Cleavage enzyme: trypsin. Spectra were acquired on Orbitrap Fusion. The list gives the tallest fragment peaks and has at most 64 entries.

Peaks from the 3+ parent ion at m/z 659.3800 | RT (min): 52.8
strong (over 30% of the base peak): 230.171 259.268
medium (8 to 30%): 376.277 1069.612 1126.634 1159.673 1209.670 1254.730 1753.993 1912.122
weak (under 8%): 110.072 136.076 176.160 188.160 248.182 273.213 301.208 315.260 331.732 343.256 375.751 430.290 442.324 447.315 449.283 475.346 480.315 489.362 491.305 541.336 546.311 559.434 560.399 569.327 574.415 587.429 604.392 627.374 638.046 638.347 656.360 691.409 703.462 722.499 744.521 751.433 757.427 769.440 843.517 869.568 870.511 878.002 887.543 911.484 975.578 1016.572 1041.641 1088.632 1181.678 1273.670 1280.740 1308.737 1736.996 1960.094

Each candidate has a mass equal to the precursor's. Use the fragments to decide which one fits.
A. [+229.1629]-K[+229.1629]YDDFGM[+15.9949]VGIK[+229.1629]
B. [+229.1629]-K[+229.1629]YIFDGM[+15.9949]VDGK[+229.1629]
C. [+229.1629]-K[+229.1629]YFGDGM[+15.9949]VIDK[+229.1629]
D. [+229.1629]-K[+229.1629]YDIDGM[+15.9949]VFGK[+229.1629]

C: [+229.1629]-K[+229.1629]YFGDGM[+15.9949]VIDK[+229.1629]. How many b and y ions does each candidate match? 4 for A, 3 for B, 10 for C and 3 for D.

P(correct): 90%
Interpreted peaks:
imm Y 136.076
whole tag 230.171
b2^2+ 375.751
y1 376.277
b3^2+ 449.283
y2 491.305
a1 559.434
b1 587.429
y3 604.392
prec-64^3+ 638.046
y4 703.462
a2 722.499
y6-64 843.517
a3 869.568
b5 1069.612
b6 1126.634
b7-64 1209.670
b7 1273.670
b8-64 1308.737
Probable co-eluting peptide: [+229.1629]-LSPTELAK[+229.1629]/2 at m/z 658.91, with b2 430.290, y2 447.315, y3 560.399, b5 757.427, b6 870.511, y6 887.543